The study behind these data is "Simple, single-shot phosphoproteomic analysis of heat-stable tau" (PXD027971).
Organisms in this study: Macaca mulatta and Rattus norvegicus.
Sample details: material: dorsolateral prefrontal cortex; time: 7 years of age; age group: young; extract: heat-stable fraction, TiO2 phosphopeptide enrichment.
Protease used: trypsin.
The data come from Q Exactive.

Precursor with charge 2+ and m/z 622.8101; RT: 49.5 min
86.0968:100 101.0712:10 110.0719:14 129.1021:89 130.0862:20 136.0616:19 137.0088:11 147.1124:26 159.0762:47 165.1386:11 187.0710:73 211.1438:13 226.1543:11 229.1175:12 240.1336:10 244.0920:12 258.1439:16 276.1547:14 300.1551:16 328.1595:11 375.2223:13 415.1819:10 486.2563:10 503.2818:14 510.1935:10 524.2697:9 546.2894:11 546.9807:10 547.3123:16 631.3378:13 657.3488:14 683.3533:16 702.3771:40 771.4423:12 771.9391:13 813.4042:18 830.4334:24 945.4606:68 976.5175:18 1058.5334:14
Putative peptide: DALDQAQQVEK, secure, 99%
Mods: none
Calculated mass: 1243.6044 Da
Error: +1.0 ppm
Explained intensity: 74%
Peak assignments: y1 (147.11) | y2 (276.15) | y3 (375.22) | y4 (503.28) | y5 (631.34) | y6 (702.38) | y7 (830.43) | y8 (945.46) | b2 (187.07) | b3 (300.16) | b4 (415.18) | y1-18 (129.10) | y1-17 (130.09) | y2-18 (258.14) | y4-17 (486.26) | y7-17 (813.40) | a2 (159.08) | internal LD (229.12) | internal DQ (244.09) | internal QAQ (328.16) | immonium L/I (86.10) | immonium Q (101.07)